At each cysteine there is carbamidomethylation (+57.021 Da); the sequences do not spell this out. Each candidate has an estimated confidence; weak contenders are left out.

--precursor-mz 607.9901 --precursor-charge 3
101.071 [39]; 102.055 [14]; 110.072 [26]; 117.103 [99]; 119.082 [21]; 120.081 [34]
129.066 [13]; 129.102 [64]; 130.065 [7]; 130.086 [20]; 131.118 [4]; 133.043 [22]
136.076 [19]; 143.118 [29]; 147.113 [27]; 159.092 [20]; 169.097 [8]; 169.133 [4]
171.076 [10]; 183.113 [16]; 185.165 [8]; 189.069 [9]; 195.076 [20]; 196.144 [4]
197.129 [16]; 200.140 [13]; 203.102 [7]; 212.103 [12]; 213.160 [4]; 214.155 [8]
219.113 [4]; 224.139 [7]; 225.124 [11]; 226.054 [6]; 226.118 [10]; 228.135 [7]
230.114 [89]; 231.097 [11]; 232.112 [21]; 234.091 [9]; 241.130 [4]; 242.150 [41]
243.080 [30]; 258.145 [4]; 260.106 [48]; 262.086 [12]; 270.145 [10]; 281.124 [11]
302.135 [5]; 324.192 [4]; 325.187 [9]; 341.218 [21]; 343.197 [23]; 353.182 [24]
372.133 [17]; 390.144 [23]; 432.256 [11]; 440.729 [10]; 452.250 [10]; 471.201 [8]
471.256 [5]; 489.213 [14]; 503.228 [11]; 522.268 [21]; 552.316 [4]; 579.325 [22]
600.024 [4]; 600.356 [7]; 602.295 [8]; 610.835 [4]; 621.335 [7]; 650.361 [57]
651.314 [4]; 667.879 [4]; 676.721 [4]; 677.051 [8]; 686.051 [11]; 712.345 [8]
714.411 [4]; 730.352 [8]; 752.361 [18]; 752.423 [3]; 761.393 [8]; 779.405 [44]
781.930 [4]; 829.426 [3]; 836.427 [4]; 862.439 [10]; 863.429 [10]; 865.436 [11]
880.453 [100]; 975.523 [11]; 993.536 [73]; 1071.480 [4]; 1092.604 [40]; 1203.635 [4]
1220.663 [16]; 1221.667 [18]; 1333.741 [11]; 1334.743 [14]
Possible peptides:
#1 VCTQLQVLTEAFREK | 99%
Molecular formula: C79H132N22O25S; Calculated monoisotopic mass: 1820.9455 Da; Precursor mass error: +1.6 ppm; Intensity explained: 54%; Bond coverage: 11 of 14; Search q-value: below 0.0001; Neutral mass: 1820.948 Da; Order taken from the database: V1-C2, T3-Q4, R13-E14
Explained peaks:
ion	m/z
y1	147.113
y3	432.256
y4	579.325
y5	650.361
y6	779.405
y7	880.453
y7++	440.729
y8	993.536
y9	1092.604
y10	1220.663
y10++	610.835
y11	1333.741
y13++	781.930
b2	260.106
b4	489.213
b5	602.295
b6	730.352
b7	829.426
y1-H2O	129.102
y1-NH3	130.086
y2-H2O	258.145
y6-H2O	761.393
y7-H2O	862.439
y7-NH3	863.429
y8-H2O	975.523
y10-NH3	1203.635
b4-H2O	471.201
b6-H2O	712.345
a2	232.112
internal-TEA	302.135
internal-TQL-H2O	325.187
internal-LQV	341.218
internal-TQL	343.197
internal-CTQ-H2O	372.133
internal-CTQ	390.144
internal-TQLQ	471.256
internal-CTQL	503.228
Imm-Q	101.071
Imm-E	102.055
Imm-F	120.081
Imm-C(cam)	133.043
y10 M+1	1221.667
y11 M+1	1334.743

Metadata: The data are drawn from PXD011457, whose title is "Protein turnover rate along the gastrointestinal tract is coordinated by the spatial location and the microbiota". The biological material was derived from Mus musculus. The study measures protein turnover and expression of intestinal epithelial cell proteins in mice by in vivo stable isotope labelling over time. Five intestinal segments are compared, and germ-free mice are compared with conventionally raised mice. Proteolysis: trypsin. Note that fragmentation was by HCD.